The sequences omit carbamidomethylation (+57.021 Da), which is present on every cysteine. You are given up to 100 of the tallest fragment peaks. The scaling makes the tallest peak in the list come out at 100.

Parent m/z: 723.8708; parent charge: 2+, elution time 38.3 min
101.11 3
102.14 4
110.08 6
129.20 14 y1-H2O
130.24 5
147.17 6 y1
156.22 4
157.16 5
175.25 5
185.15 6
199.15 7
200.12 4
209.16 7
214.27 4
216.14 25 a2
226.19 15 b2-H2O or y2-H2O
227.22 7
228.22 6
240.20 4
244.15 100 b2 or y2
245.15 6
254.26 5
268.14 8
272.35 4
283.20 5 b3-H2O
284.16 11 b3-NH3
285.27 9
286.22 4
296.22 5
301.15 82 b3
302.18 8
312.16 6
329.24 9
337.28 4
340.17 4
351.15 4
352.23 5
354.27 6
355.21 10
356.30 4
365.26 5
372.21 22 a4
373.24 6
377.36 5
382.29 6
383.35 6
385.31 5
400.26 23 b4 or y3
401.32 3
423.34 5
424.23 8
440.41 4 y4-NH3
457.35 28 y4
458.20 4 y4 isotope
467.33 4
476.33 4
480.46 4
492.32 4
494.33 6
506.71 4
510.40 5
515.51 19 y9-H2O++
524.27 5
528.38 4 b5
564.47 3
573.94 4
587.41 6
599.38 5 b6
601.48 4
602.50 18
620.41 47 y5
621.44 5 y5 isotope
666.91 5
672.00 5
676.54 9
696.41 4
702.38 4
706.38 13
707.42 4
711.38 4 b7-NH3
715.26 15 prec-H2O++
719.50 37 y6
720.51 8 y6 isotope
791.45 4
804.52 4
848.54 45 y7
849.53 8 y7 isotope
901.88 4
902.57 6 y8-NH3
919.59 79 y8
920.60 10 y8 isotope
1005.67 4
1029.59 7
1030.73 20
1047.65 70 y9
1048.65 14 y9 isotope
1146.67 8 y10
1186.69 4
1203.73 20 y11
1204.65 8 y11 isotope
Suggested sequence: NEGVQAEVYGRPK
Estimated probability: 0.99
Runners-up: -
Modifications: none
Chemical formula: C62H99N19O21
Bond coverage: 9 of 12
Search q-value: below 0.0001
Measured neutral mass: 1445.727 Da
Residues whose order the peaks leave open: N1-E2, G10-P12

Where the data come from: organism=Salmonella phage SPN3US. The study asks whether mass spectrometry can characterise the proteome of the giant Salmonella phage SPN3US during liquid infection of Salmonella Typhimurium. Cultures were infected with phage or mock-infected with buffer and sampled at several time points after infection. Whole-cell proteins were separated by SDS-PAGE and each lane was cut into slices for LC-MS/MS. Experimental condition: material: cells; medium: M9CA medium with glucose. Proteins were proteolysed with trypsin. The spectra were recorded on Orbitrap Fusion Lumos. Fragments were measured at unit resolution, so match them within 0.5 m/z.